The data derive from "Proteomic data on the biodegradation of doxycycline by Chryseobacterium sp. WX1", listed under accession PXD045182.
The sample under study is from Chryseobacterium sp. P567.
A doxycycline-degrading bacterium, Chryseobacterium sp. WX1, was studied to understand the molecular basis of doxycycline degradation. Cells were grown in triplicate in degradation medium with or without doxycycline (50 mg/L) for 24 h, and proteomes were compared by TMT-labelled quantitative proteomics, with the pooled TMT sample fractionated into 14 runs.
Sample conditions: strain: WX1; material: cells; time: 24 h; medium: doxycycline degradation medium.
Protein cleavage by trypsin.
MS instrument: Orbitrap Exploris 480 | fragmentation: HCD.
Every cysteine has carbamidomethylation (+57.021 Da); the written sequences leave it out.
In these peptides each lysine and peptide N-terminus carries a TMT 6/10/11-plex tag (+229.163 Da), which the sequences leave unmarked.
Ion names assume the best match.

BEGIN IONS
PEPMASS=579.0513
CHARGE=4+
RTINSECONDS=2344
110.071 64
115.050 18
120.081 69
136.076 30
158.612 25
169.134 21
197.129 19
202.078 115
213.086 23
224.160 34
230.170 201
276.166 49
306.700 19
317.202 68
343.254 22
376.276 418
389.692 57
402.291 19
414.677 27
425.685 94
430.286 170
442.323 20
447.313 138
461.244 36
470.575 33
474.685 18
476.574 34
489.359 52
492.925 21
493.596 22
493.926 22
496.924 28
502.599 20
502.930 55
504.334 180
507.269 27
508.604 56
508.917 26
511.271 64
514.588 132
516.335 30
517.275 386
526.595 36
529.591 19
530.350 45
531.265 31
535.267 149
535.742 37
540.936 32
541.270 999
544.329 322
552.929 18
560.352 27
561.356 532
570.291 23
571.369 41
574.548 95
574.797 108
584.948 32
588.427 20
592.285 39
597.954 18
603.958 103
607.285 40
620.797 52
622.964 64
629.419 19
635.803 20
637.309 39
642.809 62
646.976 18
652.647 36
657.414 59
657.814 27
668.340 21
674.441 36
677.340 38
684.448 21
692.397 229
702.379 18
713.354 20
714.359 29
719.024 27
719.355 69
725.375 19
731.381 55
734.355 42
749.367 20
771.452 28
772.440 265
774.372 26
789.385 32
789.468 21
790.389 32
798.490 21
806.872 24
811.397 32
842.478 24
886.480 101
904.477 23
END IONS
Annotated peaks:
mz,ion
224.160,y2²⁺
230.170,intact tag
317.202,b1
376.276,y1
402.291,a2
414.677,y6-NH3²⁺
430.286,b2
447.313,y2
504.334,y3
516.335,a3
544.329,b3
561.356,y4
574.548,prec-H2O⁴⁺
574.797,prec-NH3⁴⁺
629.419,a4
657.414,b4
657.814,y11²⁺
692.397,y5
714.359,y12²⁺
772.440,b5
886.480,b6
Top hit: SLNLDNLTIASPDMGGAK and a calcium ion in place of two protons (+37.947 Da), position not fixed by the fragments
Conf.: 0.90
Could also be: none